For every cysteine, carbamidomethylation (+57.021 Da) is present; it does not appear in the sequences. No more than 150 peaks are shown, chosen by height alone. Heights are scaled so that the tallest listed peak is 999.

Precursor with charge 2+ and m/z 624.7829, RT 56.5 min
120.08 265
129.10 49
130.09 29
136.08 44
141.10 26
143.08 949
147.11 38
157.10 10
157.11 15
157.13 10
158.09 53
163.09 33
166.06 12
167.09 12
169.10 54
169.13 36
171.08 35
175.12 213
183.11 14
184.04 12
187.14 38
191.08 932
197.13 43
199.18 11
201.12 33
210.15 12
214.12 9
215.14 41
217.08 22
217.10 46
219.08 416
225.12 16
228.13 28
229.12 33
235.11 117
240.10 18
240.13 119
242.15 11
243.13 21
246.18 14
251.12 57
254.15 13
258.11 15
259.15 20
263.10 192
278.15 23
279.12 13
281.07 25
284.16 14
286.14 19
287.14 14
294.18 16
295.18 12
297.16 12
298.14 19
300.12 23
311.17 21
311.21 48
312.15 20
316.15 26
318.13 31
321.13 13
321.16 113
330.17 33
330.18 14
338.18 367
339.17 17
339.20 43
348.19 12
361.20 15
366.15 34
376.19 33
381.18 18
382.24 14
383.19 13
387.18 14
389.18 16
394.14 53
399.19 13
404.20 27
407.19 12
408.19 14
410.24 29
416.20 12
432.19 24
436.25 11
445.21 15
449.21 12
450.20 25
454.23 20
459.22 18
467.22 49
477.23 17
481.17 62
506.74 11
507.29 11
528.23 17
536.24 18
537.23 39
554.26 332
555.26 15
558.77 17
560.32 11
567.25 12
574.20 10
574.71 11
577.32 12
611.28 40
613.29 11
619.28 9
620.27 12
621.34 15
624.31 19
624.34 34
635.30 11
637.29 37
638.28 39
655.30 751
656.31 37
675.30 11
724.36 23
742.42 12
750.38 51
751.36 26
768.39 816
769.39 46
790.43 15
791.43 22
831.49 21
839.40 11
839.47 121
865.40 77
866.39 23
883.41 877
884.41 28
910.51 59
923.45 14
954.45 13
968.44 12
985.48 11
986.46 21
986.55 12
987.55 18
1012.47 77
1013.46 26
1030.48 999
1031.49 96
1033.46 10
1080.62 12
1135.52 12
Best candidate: SMFDLTSEYR
Estimated probability: 99%
Alternatives: nothing close
Elemental formula: C54H81N13O19S; Monoisotopic mass: 1247.5492 Da; Bonds covered: 8 of 9; Protein: Dedicator of cytokinesis protein 8 (DOCK8, Q8NF50); Location: 1145-1154; Stretches of unproven order: S1-M2
Peak annotations: y8 1030.48; a2 191.08; y7 883.41; y6 768.39; y5 655.30; b2 219.08; y2 338.18; y4 554.26; F immonium 120.08; y1 175.12; internal FD 263.10; internal FD-CO 235.11; y2-NH3 321.16; y8 iso1 1031.49; y7-H2O 865.40; y8-H2O 1012.47; b4 481.17; internal MF-CO 251.12; internal MFD 394.14; y1-NH3 158.09; y6-H2O 750.38; y3 467.22; y6 iso1 769.39; Y immonium 136.08; internal LT-H2O 197.13; internal LT 215.14; y4-NH3 537.23; y5-NH3 638.28; internal LT-CO 187.14; y5-H2O 637.29; y5 iso1 656.31; b3 366.15; internal DL-CO 201.12; internal DL 229.12; internal DLT 330.17; y6-NH3^2 376.19; internal TSE 318.13; y7 iso1 884.41; y6-NH3 751.36; y8-NH3 1013.46; y3-NH3 450.20; internal TSE-H2O 300.12; y7-NH3 866.39; internal SE 217.08; internal DLT-H2O 312.15; y4-H2O 536.24; internal FDLT 477.23; y4 iso1 555.26; y1-H2O 157.11; internal MF 279.12; y3-H2O 449.21; y8-H2O^2 506.74

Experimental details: Sample species: Homo sapiens. Sample details: clinical group: histologically normal; time: adult; material: CD4+ T cells; extract: basic reversed-phase peptide fractionation; method: basic reversed-phase fractionation, LTQ Orbitrap Elite; fraction: 09. Which fragmentation method? HCD.